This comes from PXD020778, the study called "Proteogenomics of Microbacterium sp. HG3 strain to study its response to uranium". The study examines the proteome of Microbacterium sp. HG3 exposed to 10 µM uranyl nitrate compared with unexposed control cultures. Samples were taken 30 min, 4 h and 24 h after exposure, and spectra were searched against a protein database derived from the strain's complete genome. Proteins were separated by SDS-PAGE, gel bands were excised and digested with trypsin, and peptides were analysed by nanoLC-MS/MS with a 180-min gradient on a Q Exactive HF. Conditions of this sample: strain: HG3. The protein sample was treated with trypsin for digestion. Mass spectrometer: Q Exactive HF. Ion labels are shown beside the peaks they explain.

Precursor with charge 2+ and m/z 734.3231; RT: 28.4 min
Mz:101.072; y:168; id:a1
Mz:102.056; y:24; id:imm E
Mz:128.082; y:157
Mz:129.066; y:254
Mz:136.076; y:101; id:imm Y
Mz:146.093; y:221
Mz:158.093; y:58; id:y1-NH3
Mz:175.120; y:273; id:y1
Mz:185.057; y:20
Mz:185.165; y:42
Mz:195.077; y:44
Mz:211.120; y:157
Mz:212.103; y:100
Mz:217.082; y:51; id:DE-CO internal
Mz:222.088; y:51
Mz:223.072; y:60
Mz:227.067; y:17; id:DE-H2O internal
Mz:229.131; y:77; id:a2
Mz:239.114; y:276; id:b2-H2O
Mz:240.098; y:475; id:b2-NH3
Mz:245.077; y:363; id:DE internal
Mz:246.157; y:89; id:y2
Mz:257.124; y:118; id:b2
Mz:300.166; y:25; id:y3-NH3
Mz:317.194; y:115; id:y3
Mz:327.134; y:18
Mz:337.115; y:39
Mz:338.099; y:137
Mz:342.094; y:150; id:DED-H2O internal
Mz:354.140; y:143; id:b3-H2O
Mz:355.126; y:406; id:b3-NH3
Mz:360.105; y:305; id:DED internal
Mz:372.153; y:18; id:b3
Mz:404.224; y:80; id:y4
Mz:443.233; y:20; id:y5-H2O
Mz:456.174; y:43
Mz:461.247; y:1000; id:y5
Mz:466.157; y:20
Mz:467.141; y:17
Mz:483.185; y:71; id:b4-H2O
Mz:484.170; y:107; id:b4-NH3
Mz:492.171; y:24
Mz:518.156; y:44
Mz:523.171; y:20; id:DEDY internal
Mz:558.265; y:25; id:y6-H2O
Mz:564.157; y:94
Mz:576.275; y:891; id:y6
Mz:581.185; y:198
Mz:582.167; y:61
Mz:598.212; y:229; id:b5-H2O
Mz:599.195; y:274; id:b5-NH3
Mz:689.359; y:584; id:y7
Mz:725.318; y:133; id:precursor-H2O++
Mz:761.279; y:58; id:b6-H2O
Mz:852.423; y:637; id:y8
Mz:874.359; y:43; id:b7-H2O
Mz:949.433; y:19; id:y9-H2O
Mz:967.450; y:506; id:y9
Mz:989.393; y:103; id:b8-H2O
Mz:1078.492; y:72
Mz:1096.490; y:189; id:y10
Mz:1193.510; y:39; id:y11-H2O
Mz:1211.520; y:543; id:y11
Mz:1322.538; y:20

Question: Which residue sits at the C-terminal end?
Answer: R, that is, arginine.

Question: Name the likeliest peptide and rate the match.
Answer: QQDEDYIDGSAAR, probability 99%